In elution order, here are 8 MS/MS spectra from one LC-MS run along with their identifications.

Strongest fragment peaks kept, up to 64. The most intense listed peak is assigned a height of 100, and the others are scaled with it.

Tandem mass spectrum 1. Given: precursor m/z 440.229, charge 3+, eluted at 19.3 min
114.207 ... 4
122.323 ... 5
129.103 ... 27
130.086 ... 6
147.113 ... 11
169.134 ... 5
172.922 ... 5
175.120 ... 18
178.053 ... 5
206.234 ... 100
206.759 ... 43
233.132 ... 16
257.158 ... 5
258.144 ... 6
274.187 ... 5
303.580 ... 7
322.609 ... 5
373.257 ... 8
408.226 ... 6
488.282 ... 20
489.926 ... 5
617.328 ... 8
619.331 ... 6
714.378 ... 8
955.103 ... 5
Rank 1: LKDM(ox)TPEDVVR [99%]
Elemental formula: C55H95N15O20S
Explained intensity: 21%
Bonds covered: 6 of 10
Taxon: Pyrococcus furiosus
Fragment assignments: 175.120 y1 | 257.158 y2-NH3 | 274.187 y2 | 373.257 y3 | 488.282 y4 | 617.328 y5 | 714.378 y6

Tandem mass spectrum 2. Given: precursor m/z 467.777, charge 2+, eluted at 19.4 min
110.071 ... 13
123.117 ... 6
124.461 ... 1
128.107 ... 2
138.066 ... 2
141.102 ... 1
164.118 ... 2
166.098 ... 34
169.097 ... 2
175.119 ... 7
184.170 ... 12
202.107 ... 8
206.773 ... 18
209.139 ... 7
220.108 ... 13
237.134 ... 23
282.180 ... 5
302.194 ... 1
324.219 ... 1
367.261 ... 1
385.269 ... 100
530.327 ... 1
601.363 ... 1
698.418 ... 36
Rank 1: VHPALIER [99%]
Elemental formula: C42H71N13O11
Explained intensity: 31%
Bonds covered: 4 of 7
Taxon: Pyrococcus furiosus
Fragment assignments: 110.071 immonium H | 175.119 y1 | 209.139 a2 | 237.134 b2 | 282.180 int PAL | 530.327 y4 | 601.363 y5 | 698.418 y6

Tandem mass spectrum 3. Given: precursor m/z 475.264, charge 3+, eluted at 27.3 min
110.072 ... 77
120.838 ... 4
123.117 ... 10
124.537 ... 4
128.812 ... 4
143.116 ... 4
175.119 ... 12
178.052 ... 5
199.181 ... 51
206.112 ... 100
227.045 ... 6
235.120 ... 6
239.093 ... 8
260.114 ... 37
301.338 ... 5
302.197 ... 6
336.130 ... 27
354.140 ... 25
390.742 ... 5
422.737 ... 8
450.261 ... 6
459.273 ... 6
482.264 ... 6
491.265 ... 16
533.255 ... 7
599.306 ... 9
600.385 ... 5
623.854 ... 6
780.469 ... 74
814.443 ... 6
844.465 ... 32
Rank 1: IISEHPM(ox)ALQLR [90%]
Elemental formula: C62H106N18O18S
Explained intensity: 58%
Bonds covered: 5 of 11
Taxon: Pyrococcus furiosus
Fragment assignments: 110.072 immonium H | 175.119 y1 | 199.181 a2 | 336.130 int SEH-H2O | 354.140 int SEH | 422.737 y7^2 | 491.265 y8^2 | 599.306 y10^2 | 600.385 y5 | 780.469 y7-CH4SO | 844.465 y7

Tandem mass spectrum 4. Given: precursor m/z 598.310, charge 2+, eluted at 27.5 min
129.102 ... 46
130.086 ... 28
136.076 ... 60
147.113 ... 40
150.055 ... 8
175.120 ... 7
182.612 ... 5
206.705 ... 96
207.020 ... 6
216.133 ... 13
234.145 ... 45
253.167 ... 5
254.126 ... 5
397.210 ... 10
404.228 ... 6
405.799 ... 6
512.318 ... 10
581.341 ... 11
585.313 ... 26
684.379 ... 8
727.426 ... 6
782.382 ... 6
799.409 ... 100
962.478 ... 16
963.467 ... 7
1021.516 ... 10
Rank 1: RLWEVDYSK [99%]
Elemental formula: C55H82N14O16
Explained intensity: 69%
Bonds covered: 5 of 8
Taxon: Pyrococcus furiosus
Fragment assignments: 129.102 y1-H2O | 130.086 y1-NH3 | 136.076 immonium Y | 147.113 y1 | 216.133 y2-H2O | 234.145 y2 | 253.167 b2-NH3 | 397.210 y3 | 585.313 b4 | 684.379 b5 | 782.382 b6-NH3 | 799.409 b6 | 962.478 b7

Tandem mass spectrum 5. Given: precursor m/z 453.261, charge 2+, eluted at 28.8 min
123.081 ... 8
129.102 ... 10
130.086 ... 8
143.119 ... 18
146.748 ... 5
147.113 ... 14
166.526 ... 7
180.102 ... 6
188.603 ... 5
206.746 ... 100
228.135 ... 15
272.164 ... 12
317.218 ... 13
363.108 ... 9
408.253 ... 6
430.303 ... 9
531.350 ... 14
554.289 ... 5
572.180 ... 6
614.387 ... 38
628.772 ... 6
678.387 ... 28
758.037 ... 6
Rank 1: GGIM(ox)TLGLK [99%]
Elemental formula: C39H72N10O12S
Explained intensity: 43%
Bonds covered: 5 of 8
Taxon: Pyrococcus furiosus
Fragment assignments: 129.102 y1-H2O | 130.086 y1-NH3 | 147.113 y1 | 228.135 b3 | 317.218 y3 | 430.303 y4 | 531.350 y5 | 614.387 y6-CH4SO | 678.387 y6

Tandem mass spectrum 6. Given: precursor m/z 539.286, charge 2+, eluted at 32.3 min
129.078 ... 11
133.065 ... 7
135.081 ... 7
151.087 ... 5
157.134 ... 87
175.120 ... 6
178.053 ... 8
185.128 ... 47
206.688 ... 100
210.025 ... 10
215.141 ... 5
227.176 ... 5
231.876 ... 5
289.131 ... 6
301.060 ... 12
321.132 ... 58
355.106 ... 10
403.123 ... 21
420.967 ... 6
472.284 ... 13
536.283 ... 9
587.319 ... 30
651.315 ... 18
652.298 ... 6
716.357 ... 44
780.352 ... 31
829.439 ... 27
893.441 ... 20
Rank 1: ALLEDLM(ox)TR [99%]
Elemental formula: C45H80N12O16S
Explained intensity: 54%
Bonds covered: 5 of 8
Taxon: Pyrococcus furiosus
Fragment assignments: 157.134 a2 | 175.120 y1 | 185.128 b2 | 472.284 y4-CH4SO | 536.283 y4 | 587.319 y5-CH4SO | 651.315 y5 | 716.357 y6-CH4SO | 780.352 y6 | 829.439 y7-CH4SO | 893.441 y7

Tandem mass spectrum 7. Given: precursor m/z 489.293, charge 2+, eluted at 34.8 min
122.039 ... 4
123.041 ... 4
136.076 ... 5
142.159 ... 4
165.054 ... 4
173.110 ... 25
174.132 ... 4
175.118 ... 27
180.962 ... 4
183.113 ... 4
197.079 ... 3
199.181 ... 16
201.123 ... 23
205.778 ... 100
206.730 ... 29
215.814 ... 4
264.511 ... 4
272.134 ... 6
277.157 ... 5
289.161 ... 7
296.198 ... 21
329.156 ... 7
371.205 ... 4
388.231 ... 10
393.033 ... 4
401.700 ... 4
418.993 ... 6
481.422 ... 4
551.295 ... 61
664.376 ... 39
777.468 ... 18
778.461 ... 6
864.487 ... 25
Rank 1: LSLIYVNR [99%]
Elemental formula: C45H76N12O12
Explained intensity: 51%
Bonds covered: 7 of 7
Fragment assignments: 136.076 immonium Y | 175.118 y1 | 183.113 b2-H2O | 201.123 b2 | 272.134 y2-NH3 | 289.161 y2 | 296.198 b3-H2O | 371.205 y3-NH3 | 388.231 y3 | 551.295 y4 | 664.376 y5 | 777.468 y6 | 864.487 y7

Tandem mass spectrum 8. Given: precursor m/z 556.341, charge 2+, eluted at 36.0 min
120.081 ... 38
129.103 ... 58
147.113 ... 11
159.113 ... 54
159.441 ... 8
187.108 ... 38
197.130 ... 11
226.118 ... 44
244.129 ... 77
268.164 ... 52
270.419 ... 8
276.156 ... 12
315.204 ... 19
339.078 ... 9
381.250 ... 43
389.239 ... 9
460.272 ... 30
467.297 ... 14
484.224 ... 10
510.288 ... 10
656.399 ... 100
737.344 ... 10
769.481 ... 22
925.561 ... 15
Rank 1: VSGVLPVALEK [99%]
Elemental formula: C51H90N12O15
Explained intensity: 84%
Bonds covered: 8 of 10
Taxon: Pyrococcus furiosus
Fragment assignments: 129.103 y1-H2O | 147.113 y1 | 159.113 a2 | 187.108 b2 | 197.130 int PV | 226.118 b3-H2O | 244.129 b3 | 268.164 int PVA | 276.156 y2 | 381.250 int LPVA | 389.239 y3 | 460.272 y4 | 510.288 int PVALE | 656.399 y6 | 769.481 y7 | 925.561 y9

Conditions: Species sampled: Pyrococcus furiosus. His-tag pulldown on MagneHis beads from lysed cells, acetone precipitation, SDS-PAGE with 23 gel slices, in-gel trypsin digestion, C18 nanoLC, Q Exactive HF DDA Top30; Mascot-merged results per lane. Conditions of this sample: strain: HisOnly; material: His-tag affinity eluate from cell lysate; genotype: plasmid expressing 6xHis-tag only; treatment: pulldown bait: His-tag only (control); time: 12 hours growth; medium: half-strength SME with yeast extract, peptone, pyruvate; setting: 95 °C, anaerobic. The enzyme used for digestion was trypsin. Instrument | Q Exactive HF.